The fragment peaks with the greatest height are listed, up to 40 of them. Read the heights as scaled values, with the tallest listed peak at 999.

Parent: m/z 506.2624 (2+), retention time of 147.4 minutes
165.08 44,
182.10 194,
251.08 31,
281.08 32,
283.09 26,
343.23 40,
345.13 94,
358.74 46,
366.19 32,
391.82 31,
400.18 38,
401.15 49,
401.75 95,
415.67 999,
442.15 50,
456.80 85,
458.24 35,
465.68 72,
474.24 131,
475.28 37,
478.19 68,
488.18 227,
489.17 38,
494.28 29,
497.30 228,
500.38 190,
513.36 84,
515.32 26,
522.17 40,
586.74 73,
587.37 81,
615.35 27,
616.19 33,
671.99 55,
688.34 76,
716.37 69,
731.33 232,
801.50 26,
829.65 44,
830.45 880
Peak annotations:
* 182.10 = y1 +Y
* 281.08 = y2 +V
* 345.13 = b1 +(tmt)-D
* 515.32 = b3 +GL
* 616.19 = b4 +T
* 731.33 = b5 +D
* 830.45 = b6 +V
* 165.08 = y1-NH3
ID: (tmt)-DGLTDVY - 0.99
Mods: a TMT 6/10/11-plex tag on the N-terminus; Elemental formula: C42[13C]4H71N8[15N]O16; Bonds covered: 5 of 6; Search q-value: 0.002; From protein: Acetyl-CoA acetyltransferase, mitochondrial (Acat1, P17764); Protein positions: 179-185; Protein's organism: Rattus norvegicus; Neutral mass: 1010.510 Da; Residues whose order the peaks leave open: G2-L3

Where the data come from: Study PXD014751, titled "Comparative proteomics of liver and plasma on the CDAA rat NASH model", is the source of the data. Sample: Rattus norvegicus. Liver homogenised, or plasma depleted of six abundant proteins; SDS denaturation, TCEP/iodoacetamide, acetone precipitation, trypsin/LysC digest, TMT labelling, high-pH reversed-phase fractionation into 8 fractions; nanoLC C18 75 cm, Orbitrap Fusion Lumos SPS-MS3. Sample conditions: strain: Han Wistar (RjHan:WI); time: 12 weeks on diet; diet: CDAA and CSAA animals mixed in one TMT plex. Peptides were generated by digestion with trypsin. The peptide ions were fragmented by CID; the mass spectrometer was Orbitrap Fusion Lumos. Fragment m/z values are accurate only to about 0.5.